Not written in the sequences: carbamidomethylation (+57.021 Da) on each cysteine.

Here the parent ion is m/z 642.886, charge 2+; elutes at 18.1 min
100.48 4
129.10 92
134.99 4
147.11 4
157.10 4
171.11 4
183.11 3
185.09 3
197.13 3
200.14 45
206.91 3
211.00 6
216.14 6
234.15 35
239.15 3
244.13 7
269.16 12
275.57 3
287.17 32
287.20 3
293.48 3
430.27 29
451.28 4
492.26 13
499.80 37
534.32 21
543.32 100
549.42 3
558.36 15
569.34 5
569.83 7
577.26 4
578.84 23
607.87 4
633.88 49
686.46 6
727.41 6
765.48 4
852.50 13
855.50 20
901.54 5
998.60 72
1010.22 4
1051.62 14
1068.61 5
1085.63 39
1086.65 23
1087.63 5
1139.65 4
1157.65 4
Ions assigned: {"y1-H2O": 129.10, "y1": 147.11, "internal-SP-CO": 157.10, "b2-NH3": 183.11, "internal-SP": 185.09, "internal-PV": 197.13, "b2": 200.14, "y2-H2O": 216.14, "y2": 234.15, "b3-H2O": 269.16, "b3": 287.17, "y4": 430.27, "y8^2": 451.28, "y9^2": 499.80, "y10-H2O^2": 534.32, "y10^2": 543.32, "y5": 558.36, "internal-PSQKK": 569.34, "b11^2": 569.83, "parent-H2O^2": 633.88, "y6": 686.46, "b7": 727.41, "b8": 855.50, "y8": 901.54, "y9": 998.60, "b10": 1051.62, "y10-NH3": 1068.61, "y10": 1085.63}
Call: AKSPSQKKPVSK, very high, 99%
Chemical formula: C56H101N17O17; Calculated monoisotopic mass: 1283.7561 Da; Bonds covered: 8 of 11; Measured neutral mass: 1283.757 Da; Order not shown by the fragments: A1-K2, S5-Q6, P9-V10

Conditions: Species of origin: Homo sapiens. The fragments were produced by HCD.